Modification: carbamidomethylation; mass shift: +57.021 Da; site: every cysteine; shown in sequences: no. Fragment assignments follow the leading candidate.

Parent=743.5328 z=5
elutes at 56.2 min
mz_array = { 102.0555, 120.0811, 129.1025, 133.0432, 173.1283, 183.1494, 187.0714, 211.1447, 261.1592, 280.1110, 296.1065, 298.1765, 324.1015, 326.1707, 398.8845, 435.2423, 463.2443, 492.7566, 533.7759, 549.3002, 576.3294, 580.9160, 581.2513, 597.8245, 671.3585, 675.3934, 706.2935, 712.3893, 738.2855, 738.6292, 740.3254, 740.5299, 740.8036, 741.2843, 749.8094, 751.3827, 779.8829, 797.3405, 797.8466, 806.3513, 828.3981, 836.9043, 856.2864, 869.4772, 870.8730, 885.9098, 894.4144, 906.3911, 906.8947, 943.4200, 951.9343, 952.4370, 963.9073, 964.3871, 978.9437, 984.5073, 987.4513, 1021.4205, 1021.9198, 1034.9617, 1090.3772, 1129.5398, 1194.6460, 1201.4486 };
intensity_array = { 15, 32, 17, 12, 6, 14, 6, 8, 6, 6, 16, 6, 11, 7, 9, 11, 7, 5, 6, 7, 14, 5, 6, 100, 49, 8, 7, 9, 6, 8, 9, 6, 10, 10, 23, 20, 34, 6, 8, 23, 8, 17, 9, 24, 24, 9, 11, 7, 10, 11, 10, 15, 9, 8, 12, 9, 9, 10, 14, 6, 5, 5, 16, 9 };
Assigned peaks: y3 +CRK 463.24, y4 +L 576.33, y5 +V 675.39, y7 +GH 869.48, y7^2 435.24, y8 +D 984.51, y8^2 492.76, y9^2 +L 549.30, y10 +P 1194.65, y10^2 597.82, y10^3 398.88, y11^2 +F 671.36, y12^2 +C 751.38, y13^2 +G 779.88, y14^2 +N 836.90, y15^2 +D 894.41, y16^2 +D 951.93, y17^2 +A 987.45, b2 +CY 324.10, b6 856.29, b9 +CGK 1201.45, b11^2 +PL 706.29, b12^2 +S 749.81, b13^2 +I 806.35, b14^2 +E 870.87, b14^3 580.92, b15^2 +A 906.39, b16^2 +D 963.91, b17^2 +D 1021.42, y1-18 129.10, y14-17^2 828.40, y15-17^2 885.91, y16-17^2 943.42, y17-17^2 978.94, b12-18^2 740.80, b13-18^2 797.34, b13-17^2 797.85, a1 133.04, a2 296.11, internal-PL-28 183.15, internal-AD 187.07, internal-PL 211.14, internal-PLS 298.18, internal-PLD 326.17, immonium E 102.06, immonium F 120.08, b14^3 13C 581.25, b15^2 13C 906.89, y16^2 13C 952.44, b17^2 13C 1021.92
Sequence: CYKCEDCGKPLSIEADDNGCFPLDGHVLCRK [99%]
Molecular formula: C154H241N45O52S5; Calculated monoisotopic mass: 3712.6201 Da; Explained intensity: 89%; Bonds covered: 20 of 30; Protein: Zyxin (ZYX, Q15942); Location: 534-564; Organism: Homo sapiens; Measured neutral mass: 3712.628 Da; Order not fixed by the main ion series: C1-Y2, K3-D6, C7-K9, P10-L11, G25-H26, C29-K31

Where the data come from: Origin (species): Homo sapiens. Recorded for this sample: extract: whole proteome; method: triplex SILAC (light/medium/heavy), basic reversed-phase fractionation, Q Exactive; silac mix: light DMSO, medium lenalidomide 1 uM, heavy lenalidomide 10 uM; fraction: 06. Protease used: trypsin. Fragment ions were generated by HCD.